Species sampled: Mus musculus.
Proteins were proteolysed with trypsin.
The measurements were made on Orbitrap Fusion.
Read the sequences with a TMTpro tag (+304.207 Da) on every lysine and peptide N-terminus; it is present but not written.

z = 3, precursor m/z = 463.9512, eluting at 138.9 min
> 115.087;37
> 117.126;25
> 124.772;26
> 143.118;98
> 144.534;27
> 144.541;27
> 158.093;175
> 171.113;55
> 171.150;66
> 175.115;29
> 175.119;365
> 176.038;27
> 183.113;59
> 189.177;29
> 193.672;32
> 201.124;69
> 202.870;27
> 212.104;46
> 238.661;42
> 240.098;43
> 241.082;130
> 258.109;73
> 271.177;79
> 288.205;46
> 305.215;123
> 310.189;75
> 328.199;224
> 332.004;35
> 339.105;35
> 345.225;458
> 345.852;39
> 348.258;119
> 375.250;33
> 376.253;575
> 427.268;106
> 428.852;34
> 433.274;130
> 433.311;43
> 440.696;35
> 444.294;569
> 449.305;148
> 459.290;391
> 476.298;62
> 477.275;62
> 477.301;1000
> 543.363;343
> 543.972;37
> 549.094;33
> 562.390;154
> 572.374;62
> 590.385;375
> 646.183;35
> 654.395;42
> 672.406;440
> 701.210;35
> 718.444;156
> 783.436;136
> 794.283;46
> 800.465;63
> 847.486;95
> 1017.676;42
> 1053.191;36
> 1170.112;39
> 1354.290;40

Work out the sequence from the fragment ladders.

With a charge of 3+, the precursor at m/z 463.9512 amounts to 1388.832 Da as a neutral molecule.

Reading from the C-terminal end, the y series starts at water plus a proton (19.018):
y1 175.119: +156.101 = R
y2 288.205: +113.086 = L/I
y3 345.225: +57.020 = G
y4 444.294: +99.069 = V
y5 543.363: +99.069 = V
y6 672.406: +129.043 = E
y7 800.465: +128.059 = Q
What is left from the last y ion to MH+: 589.37 = possibly V + W, after taking off the terminal +304.21

The b ladder begins at 1.007 (a proton) and is read from the N-terminus:
b1 376.253: +375.246 = A with the terminal +304.21
b2 477.301: +101.048 = T
b3 590.385: +113.084 = L/I
b4 718.444: +128.059 = Q
b5 847.486: +129.042 = E

The matching sequence is ATLQEVVGLR, which has a calculated mass of 1388.831 Da. Note that the steps do not separate L from I.

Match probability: 99%
Peak assignments: 175.12 -> y(1); 288.21 -> y(2); 345.23 -> y(3); 444.29 -> y(4); 543.36 -> y(5); 672.41 -> y(6); 800.47 -> y(7); 376.25 -> b(1); 477.30 -> b(2); 590.39 -> b(3); 718.44 -> b(4); 847.49 -> b(5); 158.09 -> y(1)-NH3; 271.18 -> y(2)-NH3; 328.20 -> y(3)-NH3; 427.27 -> y(4)-NH3; 654.40 -> y(6)-H2O; 783.44 -> y(7)-NH3; 459.29 -> b(2)-H2O; 572.37 -> b(3)-H2O; 348.26 -> a(1); 449.31 -> a(2); 562.39 -> a(3); 143.12 -> int. GL-CO; 171.11 -> int. GL; 240.10 -> int. QE-H2O; 258.11 -> int. QE; 305.22 -> tag ion